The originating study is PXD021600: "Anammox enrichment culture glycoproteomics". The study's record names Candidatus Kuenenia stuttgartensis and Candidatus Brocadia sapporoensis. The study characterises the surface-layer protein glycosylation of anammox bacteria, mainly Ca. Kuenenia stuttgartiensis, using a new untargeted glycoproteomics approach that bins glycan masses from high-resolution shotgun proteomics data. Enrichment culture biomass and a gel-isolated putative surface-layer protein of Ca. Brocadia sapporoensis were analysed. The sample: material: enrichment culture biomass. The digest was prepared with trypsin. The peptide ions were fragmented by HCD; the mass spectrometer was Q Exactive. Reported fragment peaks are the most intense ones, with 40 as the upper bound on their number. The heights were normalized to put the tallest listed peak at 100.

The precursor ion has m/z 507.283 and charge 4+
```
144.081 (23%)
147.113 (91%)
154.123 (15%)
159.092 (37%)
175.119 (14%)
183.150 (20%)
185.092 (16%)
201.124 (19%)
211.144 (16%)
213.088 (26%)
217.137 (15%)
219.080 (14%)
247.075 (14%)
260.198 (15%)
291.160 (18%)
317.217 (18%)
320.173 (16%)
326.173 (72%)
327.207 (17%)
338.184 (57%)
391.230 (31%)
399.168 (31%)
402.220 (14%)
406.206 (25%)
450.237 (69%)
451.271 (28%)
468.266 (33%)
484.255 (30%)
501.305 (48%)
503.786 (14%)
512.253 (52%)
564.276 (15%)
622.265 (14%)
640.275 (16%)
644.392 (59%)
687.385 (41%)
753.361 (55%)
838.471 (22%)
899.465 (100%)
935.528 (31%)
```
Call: unidentified
Neutral mass: 2025.103 Da